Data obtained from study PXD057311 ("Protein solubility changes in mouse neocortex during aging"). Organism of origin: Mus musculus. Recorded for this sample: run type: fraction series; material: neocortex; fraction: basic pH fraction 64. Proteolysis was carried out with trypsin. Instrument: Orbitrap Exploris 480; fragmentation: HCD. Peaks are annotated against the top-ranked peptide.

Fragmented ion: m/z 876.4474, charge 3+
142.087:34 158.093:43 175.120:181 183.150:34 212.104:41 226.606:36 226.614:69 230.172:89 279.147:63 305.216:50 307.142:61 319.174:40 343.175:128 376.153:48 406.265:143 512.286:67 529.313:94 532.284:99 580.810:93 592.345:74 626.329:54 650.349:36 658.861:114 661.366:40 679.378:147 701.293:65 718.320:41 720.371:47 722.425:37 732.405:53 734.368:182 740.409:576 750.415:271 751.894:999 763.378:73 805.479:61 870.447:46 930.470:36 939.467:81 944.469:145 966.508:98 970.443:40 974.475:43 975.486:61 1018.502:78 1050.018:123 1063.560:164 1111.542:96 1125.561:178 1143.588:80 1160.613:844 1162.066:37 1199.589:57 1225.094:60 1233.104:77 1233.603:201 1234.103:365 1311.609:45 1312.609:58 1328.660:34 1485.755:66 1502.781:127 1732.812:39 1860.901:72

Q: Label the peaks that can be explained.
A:
158.093,y1-NH3+
175.120,y1+
212.104,int PN
305.216,whole tag
319.174,y3+
343.175,int GER
376.153,int PYD
406.265,b1+
512.286,y5-NH3+
529.313,y5+
532.284,y10++
580.810,y11++
592.345,b2+
626.329,y6-NH3+
650.349,y12-NH3++
658.861,y12++
661.366,b3-H2O+
679.378,b3+
718.320,int PYDGER
722.425,a4+
732.405,b4-H2O+
734.368,b10++
740.409,y7+
750.415,b4+
751.894,y14++
870.447,precursor-H2O+++
930.470,y17-H2O++
939.467,y17++
944.469,b14++
966.508,y9+
1018.502,y19++
1050.018,b16++
1063.560,y10+
1111.542,y20++
1125.561,b7+
1143.588,y11-NH3+
1160.613,y11+
1485.755,y14-NH3+
1502.781,y14+
1860.901,y17-NH3+

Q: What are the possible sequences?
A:
1. (+304.21)-TWSAPYDGERPPPEPNPLGSR	firm

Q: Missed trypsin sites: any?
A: Count: 0.